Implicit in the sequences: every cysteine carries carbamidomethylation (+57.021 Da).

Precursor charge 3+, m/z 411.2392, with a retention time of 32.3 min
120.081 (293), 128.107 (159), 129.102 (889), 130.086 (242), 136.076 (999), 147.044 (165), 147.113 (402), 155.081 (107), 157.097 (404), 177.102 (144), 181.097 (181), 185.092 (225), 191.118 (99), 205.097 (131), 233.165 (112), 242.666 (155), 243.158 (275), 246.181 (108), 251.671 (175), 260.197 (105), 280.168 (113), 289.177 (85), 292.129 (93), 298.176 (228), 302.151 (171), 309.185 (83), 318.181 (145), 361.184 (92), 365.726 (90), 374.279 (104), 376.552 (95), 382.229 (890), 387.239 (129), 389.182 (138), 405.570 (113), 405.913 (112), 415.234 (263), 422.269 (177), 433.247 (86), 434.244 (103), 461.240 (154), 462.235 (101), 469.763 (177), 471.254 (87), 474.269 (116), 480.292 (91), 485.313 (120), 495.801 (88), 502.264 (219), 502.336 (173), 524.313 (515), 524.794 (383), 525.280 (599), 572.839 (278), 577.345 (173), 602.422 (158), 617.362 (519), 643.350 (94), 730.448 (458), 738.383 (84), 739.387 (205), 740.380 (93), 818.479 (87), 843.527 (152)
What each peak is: 120.081 imm. F | 129.102 y1-H2O | 130.086 y1-NH3 | 147.113 y1 | 157.097 a2 | 185.092 b2 | 243.158 y4-NH3^2 | 246.181 y2 | 251.671 y4^2 | 302.151 internal PGF | 309.185 y5^2 | 318.181 internal GFI | 361.184 a4 | 365.726 y6^2 | 374.279 y3 | 382.229 y10^3 | 389.182 b4 | 415.234 internal PGFI | 422.269 y7^2 | 471.254 internal DQKV | 474.269 a5 | 485.313 y4-NH3 | 495.801 y8^2 | 502.264 b5 | 502.336 y4 | 524.313 y9^2 | 572.839 y10^2 | 617.362 y5 | 730.448 y6 | 843.527 y7
Candidates:
  SPGFILDQKVK (high, 99%)
Monoisotopic mass: 1230.6972 Da; Precursor error: -1.2 ppm; Measured neutral mass: 1230.696 Da

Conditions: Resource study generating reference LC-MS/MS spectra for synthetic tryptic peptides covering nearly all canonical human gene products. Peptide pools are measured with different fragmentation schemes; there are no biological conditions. Sample details: run type: standard. Ions fragmented via HCD. Origin: chemical peptide synthesis.